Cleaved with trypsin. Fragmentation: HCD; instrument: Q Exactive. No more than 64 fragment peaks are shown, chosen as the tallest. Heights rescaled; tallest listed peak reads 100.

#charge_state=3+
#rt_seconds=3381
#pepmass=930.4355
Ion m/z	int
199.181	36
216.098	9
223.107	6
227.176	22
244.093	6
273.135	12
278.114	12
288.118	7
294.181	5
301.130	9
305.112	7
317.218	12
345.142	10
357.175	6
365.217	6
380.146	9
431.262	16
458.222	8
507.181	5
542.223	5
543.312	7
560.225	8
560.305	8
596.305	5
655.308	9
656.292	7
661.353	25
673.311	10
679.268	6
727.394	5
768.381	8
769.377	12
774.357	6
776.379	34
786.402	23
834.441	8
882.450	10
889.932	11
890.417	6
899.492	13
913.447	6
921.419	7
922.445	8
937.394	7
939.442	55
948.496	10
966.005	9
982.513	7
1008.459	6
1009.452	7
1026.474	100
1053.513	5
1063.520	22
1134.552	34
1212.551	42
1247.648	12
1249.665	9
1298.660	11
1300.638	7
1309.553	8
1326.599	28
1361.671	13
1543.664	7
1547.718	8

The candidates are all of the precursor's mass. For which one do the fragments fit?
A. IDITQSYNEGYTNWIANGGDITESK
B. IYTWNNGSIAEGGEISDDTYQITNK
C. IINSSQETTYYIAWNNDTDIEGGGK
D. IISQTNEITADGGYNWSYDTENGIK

Option D, IISQTNEITADGGYNWSYDTENGIK.

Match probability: 0.99
Peaks accounted for: 199.181: a2; 216.098: internal-SQ; 227.176: b2; 244.093: internal-NE; 273.135: internal-NW-CO; 278.114: internal-YN; 288.118: internal-TAD; 301.130: internal-NW; 317.218: y3; 345.142: internal-TNE; 357.175: internal-NEI; 380.146: internal-YDT; 431.262: y4; 458.222: internal-TNEI; 543.312: b5; 560.305: y5; 661.353: y6; 769.377: b7-NH3; 776.379: y7; 786.402: b7; 882.450: b8-NH3; 899.492: b8; 937.394: y17-NH3(2+); 939.442: y8; 982.513: b9-H2O; 1008.459: y9-H2O; 1009.452: y9-NH3; 1026.474: y9; 1212.551: y10; 1300.638: b13; 1326.599: y11